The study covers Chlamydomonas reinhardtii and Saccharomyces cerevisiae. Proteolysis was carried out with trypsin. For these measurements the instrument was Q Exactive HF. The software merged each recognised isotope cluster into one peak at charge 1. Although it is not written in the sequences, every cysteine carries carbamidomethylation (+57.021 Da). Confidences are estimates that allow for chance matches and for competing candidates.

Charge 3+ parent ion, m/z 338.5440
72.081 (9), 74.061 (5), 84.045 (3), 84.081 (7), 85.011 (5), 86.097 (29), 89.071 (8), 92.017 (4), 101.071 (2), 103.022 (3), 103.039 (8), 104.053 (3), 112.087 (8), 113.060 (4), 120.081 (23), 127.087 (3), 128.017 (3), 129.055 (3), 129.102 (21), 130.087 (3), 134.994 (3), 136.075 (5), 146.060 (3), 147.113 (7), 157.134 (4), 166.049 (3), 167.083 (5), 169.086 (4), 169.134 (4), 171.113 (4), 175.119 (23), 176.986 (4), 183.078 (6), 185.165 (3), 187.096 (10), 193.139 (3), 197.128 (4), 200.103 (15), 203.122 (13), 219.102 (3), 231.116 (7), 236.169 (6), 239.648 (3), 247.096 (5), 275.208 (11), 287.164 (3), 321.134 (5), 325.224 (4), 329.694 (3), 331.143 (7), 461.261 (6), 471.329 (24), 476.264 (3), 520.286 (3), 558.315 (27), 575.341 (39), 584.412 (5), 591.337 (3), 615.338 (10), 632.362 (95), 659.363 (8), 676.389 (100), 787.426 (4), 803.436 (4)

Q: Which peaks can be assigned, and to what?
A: {"y1": 147.113, "y1++": 74.061, "y2": 275.208, "y4": 471.329, "y4++": 236.169, "y5": 584.412, "b2": 200.103, "b3": 331.143, "y1-H2O": 129.102, "y1-NH3": 130.087, "b2-NH3": 183.078, "immonium V": 72.081, "immonium Q-NH3": 84.045, "immonium K-NH3": 84.081, "immonium L/I": 86.097, "immonium Q": 101.071, "immonium M": 104.053}

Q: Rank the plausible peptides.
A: AQMVIPVKK - near certain

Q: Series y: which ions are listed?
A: y1, y2, y4 and y5.